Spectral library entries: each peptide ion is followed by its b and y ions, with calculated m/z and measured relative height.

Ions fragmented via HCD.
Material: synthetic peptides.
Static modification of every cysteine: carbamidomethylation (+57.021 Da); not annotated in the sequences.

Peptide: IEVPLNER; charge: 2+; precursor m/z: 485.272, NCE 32
175.119 (rel. int. 9) (y1+)
243.134 (rel. int. 63) (b2+)
314.674 (rel. int. 17) (y5++)
342.202 (rel. int. 2) (b3+)
364.208 (rel. int. 3) (y6++)
418.204 (rel. int. 4) (y3+)
531.289 (rel. int. 8) (y4+)
628.341 (rel. int. 100) (y5+)
727.410 (rel. int. 35) (y6+)
856.452 (rel. int. 15) (y7+)

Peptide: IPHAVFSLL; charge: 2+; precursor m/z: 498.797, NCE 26
132.102 (rel. int. 100) (y1+)
245.186 (rel. int. 30) (y2+)
332.218 (rel. int. 3) (y3+)
348.203 (rel. int. 6) (b3+)
376.708 (rel. int. 6) (b7++)
433.250 (rel. int. 6) (b8++)
442.255 (rel. int. 3) (y8++)
479.286 (rel. int. 3) (y4+)
518.309 (rel. int. 23) (b5+)
665.377 (rel. int. 21) (b6+)
752.409 (rel. int. 96) (b7+)
865.493 (rel. int. 57) (b8+)
883.504 (rel. int. 6) (y8+)

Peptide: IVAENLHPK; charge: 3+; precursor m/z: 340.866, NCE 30
147.113 (rel. int. 36) (y1+)
191.116 (rel. int. 2) (y3++)
213.160 (rel. int. 19) (b2+)
244.166 (rel. int. 100) (y2+)
369.201 (rel. int. 5) (y6++)
381.224 (rel. int. 37) (y3+)
404.719 (rel. int. 8) (y7++)
494.309 (rel. int. 12) (y4+)
608.352 (rel. int. 52) (y5+)
737.394 (rel. int. 44) (y6+)
808.431 (rel. int. 35) (y7+)

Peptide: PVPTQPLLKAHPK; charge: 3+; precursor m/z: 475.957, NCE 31
147.113 (rel. int. 9) (y1+)
197.128 (rel. int. 38) (b2+)
244.166 (rel. int. 38) (y2+)
294.181 (rel. int. 1) (b3+)
381.224 (rel. int. 6) (y3+)
452.292 (rel. int. 11) (y8++)
516.322 (rel. int. 3) (y9++)
523.287 (rel. int. 3) (b5+)
566.846 (rel. int. 15) (y10++)
580.357 (rel. int. 9) (y5+)
615.372 (rel. int. 100) (y11++)
664.906 (rel. int. 4) (y12++)
693.441 (rel. int. 8) (y6+)
806.525 (rel. int. 3) (y7+)
903.577 (rel. int. 70) (y8+)
1031.636 (rel. int. 4) (y9+)
1132.684 (rel. int. 4) (y10+)

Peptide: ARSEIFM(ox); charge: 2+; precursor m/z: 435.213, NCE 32
166.053 (rel. int. 88) (y1+)
228.146 (rel. int. 6) (b2+)
313.122 (rel. int. 25) (y2+)
315.178 (rel. int. 3) (b3+)
444.220 (rel. int. 100) (b4+)
557.304 (rel. int. 76) (b5+)
704.373 (rel. int. 40) (b6+)

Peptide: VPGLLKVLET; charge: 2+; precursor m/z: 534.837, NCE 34
120.066 (rel. int. 24) (y1+)
197.128 (rel. int. 11) (b2+)
249.108 (rel. int. 7) (y2+)
254.150 (rel. int. 5) (b3+)
362.192 (rel. int. 2) (y3+)
367.234 (rel. int. 4) (b4+)
475.308 (rel. int. 1) (b9++)
480.318 (rel. int. 5) (b5+)
485.303 (rel. int. 100) (y9++)
589.356 (rel. int. 11) (y5+)
608.413 (rel. int. 13) (b6+)
702.440 (rel. int. 12) (y6+)
707.481 (rel. int. 4) (b7+)
815.524 (rel. int. 5) (y7+)
820.565 (rel. int. 4) (b8+)
872.545 (rel. int. 20) (y8+)
949.608 (rel. int. 2) (b9+)
969.598 (rel. int. 8) (y9+)

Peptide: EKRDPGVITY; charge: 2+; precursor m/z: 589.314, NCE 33
182.081 (rel. int. 41) (y1+)
283.129 (rel. int. 89) (y2+)
391.711 (rel. int. 30) (b7++)
396.213 (rel. int. 3) (y3+)
414.246 (rel. int. 4) (b3+)
448.253 (rel. int. 31) (b8++)
498.777 (rel. int. 19) (b9++)
529.273 (rel. int. 48) (b4+)
626.326 (rel. int. 2) (b5+)
649.356 (rel. int. 9) (y6+)
683.347 (rel. int. 12) (b6+)
782.416 (rel. int. 100) (b7+)
895.500 (rel. int. 80) (b8+)
920.484 (rel. int. 4) (y8+)
996.547 (rel. int. 7) (b9+)

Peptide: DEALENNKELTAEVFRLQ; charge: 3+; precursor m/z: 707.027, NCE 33
147.076 (rel. int. 100) (y1+)
245.077 (rel. int. 90) (b2+)
260.160 (rel. int. 20) (y2+)
316.114 (rel. int. 66) (b3+)
416.262 (rel. int. 12) (y3+)
429.198 (rel. int. 13) (b4+)
558.241 (rel. int. 4) (b5+)
563.330 (rel. int. 61) (y4+)
629.302 (rel. int. 4) (b11++)
662.398 (rel. int. 47) (y5+)
724.399 (rel. int. 4) (y12++)
781.420 (rel. int. 6) (y13++)
791.441 (rel. int. 50) (y6+)
845.942 (rel. int. 8) (y14++)
852.410 (rel. int. 7) (b15++)
862.478 (rel. int. 43) (y7+)
902.484 (rel. int. 7) (y15++)
930.460 (rel. int. 7) (b16++)
938.002 (rel. int. 7) (y16++)
963.526 (rel. int. 25) (y8+)
1043.464 (rel. int. 19) (b9+)
1076.610 (rel. int. 16) (y9+)
1205.652 (rel. int. 8) (y10+)

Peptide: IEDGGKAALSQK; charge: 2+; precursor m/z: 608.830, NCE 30
147.113 (rel. int. 26) (y1+)
243.134 (rel. int. 58) (b2+)
275.171 (rel. int. 13) (y2+)
358.161 (rel. int. 19) (b3+)
362.203 (rel. int. 29) (y3+)
415.182 (rel. int. 3) (b4+)
430.253 (rel. int. 35) (y9++)
475.287 (rel. int. 10) (y4+)
487.767 (rel. int. 97) (y10++)
546.325 (rel. int. 16) (y5+)
552.288 (rel. int. 97) (y11++)
617.362 (rel. int. 39) (y6+)
671.336 (rel. int. 10) (b7+)
742.373 (rel. int. 13) (b8+)
745.457 (rel. int. 6) (y7+)
802.478 (rel. int. 10) (y8+)
855.457 (rel. int. 13) (b9+)
859.500 (rel. int. 35) (y9+)
942.489 (rel. int. 10) (b10+)
974.527 (rel. int. 100) (y10+)
1070.548 (rel. int. 13) (b11+)
1103.569 (rel. int. 19) (y11+)

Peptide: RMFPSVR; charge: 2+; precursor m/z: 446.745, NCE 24
175.119 (rel. int. 100) (y1+)
288.149 (rel. int. 3) (b2+)
435.217 (rel. int. 26) (b3+)
458.272 (rel. int. 22) (y4+)
605.341 (rel. int. 29) (y5+)
619.302 (rel. int. 44) (b5+)
718.370 (rel. int. 89) (b6+)
736.381 (rel. int. 65) (y6+)

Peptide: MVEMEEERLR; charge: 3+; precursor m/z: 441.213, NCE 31
175.119 (rel. int. 11) (y1+)
222.656 (rel. int. 2) (y3++)
231.116 (rel. int. 6) (b2+)
287.177 (rel. int. 6) (y4++)
288.203 (rel. int. 2) (y2+)
351.698 (rel. int. 5) (y5++)
360.159 (rel. int. 1) (b3+)
416.220 (rel. int. 4) (y6++)
444.304 (rel. int. 2) (y3+)
481.740 (rel. int. 25) (y7++)
546.261 (rel. int. 100) (y8++)
595.795 (rel. int. 64) (y9++)

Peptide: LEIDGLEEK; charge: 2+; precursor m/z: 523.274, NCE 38
147.113 (rel. int. 18) (y1+)
243.134 (rel. int. 100) (b2+)
276.155 (rel. int. 29) (y2+)
405.198 (rel. int. 24) (y3+)
518.282 (rel. int. 7) (y4+)
528.266 (rel. int. 7) (b5+)
575.304 (rel. int. 51) (y5+)
690.330 (rel. int. 58) (y6+)
803.415 (rel. int. 48) (y7+)
932.457 (rel. int. 29) (y8+)

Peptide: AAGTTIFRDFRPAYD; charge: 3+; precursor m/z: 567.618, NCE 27
134.045 (rel. int. 1) (y1+)
143.081 (rel. int. 14) (b2+)
200.103 (rel. int. 2) (b3+)
593.786 (rel. int. 2) (y9++)
650.328 (rel. int. 4) (y10++)
700.852 (rel. int. 14) (y11++)
751.375 (rel. int. 8) (y12++)
768.367 (rel. int. 4) (y6+)
779.886 (rel. int. 100) (y13++)
784.404 (rel. int. 1) (b14++)
815.405 (rel. int. 21) (y14++)

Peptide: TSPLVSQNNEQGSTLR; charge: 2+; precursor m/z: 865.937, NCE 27
175.119 (rel. int. 3) (y1+)
189.087 (rel. int. 2) (b2+)
286.140 (rel. int. 3) (b3+)
288.203 (rel. int. 1) (y2+)
389.251 (rel. int. 3) (y3+)
399.224 (rel. int. 14) (b4+)
476.283 (rel. int. 2) (y4+)
498.292 (rel. int. 11) (b5+)
533.304 (rel. int. 8) (y5+)
585.324 (rel. int. 2) (b6+)
661.363 (rel. int. 5) (y6+)
666.829 (rel. int. 3) (y12++)
713.383 (rel. int. 1) (b7+)
771.897 (rel. int. 100) (y14++)
790.405 (rel. int. 4) (y7+)
815.413 (rel. int. 3) (y15++)
904.448 (rel. int. 6) (y8+)
1018.491 (rel. int. 12) (y9+)
1146.550 (rel. int. 9) (y10+)
1233.582 (rel. int. 51) (y11+)
1332.650 (rel. int. 13) (y12+)
1445.734 (rel. int. 2) (y13+)
1542.787 (rel. int. 2) (y14+)